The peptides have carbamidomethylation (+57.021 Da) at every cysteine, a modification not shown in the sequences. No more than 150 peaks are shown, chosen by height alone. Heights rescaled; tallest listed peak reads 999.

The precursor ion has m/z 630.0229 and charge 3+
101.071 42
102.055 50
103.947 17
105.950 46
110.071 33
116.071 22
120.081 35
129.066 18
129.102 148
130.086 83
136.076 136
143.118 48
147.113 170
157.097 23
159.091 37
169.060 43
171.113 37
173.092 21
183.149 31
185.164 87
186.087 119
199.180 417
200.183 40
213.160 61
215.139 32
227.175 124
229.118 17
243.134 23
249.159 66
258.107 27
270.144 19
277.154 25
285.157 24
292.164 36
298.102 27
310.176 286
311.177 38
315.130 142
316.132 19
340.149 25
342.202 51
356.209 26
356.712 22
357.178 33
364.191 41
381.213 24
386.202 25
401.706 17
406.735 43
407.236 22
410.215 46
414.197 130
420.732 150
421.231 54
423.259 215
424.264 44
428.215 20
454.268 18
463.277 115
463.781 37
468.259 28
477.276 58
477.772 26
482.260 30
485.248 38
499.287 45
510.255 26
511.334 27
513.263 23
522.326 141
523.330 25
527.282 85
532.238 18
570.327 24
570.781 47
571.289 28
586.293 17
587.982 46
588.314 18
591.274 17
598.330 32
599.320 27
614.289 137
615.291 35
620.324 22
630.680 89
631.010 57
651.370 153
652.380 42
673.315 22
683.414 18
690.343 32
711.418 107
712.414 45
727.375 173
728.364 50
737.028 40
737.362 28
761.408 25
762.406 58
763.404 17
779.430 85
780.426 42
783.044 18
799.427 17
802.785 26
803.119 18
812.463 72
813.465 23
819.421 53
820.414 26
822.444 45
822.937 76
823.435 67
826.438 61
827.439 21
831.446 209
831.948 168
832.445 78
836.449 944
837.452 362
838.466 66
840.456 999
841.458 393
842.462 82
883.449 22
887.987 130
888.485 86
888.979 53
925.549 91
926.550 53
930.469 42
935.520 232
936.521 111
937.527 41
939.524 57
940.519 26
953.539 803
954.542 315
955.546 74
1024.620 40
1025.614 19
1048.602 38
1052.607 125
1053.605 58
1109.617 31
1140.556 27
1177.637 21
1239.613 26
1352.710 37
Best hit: IIQRAEELVGQEVLYK (confidence 99%)
Modified residues: none | Chemical formula: C85H142N22O26 | Bonds covered: 13 of 15 | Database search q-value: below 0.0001 | From protein: Phospholipase A and acyltransferase 3 (PLAAT3, P53816) | Protein positions: 92-107 | Taxon: Homo sapiens | Observed mass: 1887.047 Da | Residues the ladder does not order: Q3-R4, A5-E6
Peak assignments: 147.113 is y1; 310.176 is y2; 423.259 is y3; 522.326 is y4; 651.370 is y5; 779.430 is y6; 836.449 is y7; 935.520 is y8; 468.259 is y8^2; 1048.602 is y9; 1177.637 is y10; 831.446 is y14^2; 887.987 is y15^2; 227.175 is b2; 511.334 is b4; 711.418 is b6; 356.209 is b6^2; 840.456 is b7; 420.732 is b7^2; 953.539 is b8; 477.276 is b8^2; 1052.607 is b9; 129.102 is y1-18; 130.086 is y1-17; 292.164 is y2-18; 762.406 is y6-17; 381.213 is y6-18^2; 819.421 is y7-17; 410.215 is y7-17^2; 822.937 is y14-17^2; 822.444 is b7-18; 199.180 is a2; 683.414 is a6; 812.463 is a7; 925.549 is a8; 157.097 is int. VG; 185.164 is int. LV-28; 186.087 is int. GQ; 213.160 is int. LV; 215.139 is int. EL-28; 229.118 is int. EV; 243.134 is int. EL; 249.159 is int. LY-28; 258.107 is int. QE; 277.154 is int. LY; 285.157 is int. VGQ; 315.130 is int. GQE; 342.202 is int. ELV; 357.178 is int. QEV; 414.197 is int. VGQE; 485.248 is int. QRAE; 101.071 is immonium Q; 102.055 is immonium E; 136.076 is immonium Y; 200.183 is a2 isotope; 311.177 is y2 isotope; 316.132 is int. GQE isotope; 356.712 is b6^2 isotope; 421.231 is b7^2 isotope; 424.264 is y3 isotope; 523.330 is y4 isotope; 763.404 is y6-17 isotope; 780.426 is y6 isotope; 813.465 is a7 isotope; 823.435 is y14-17^2 isotope; 831.948 is y14^2 isotope; 832.445 is y14^2 2nd isotope; 837.452 is y7 isotope; 841.458 is b7 isotope; 842.462 is b7 2nd isotope; 888.485 is y15^2 isotope; 888.979 is y15^2 2nd isotope; 926.550 is a8 isotope; 936.521 is y8 isotope; 937.527 is y8 2nd isotope; 954.542 is b8 isotope; 955.546 is b8 2nd isotope; 1053.605 is b9 isotope

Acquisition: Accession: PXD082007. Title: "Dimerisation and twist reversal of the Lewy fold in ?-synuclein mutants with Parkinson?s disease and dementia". Organism of origin: Homo sapiens. The sample: material: brain; extract: sarkosyl-insoluble fraction; clinical group: Parkinson's disease; method: label-free LC-MS/MS, Q Exactive Plus. The protease used was trypsin. The fragments were produced by HCD.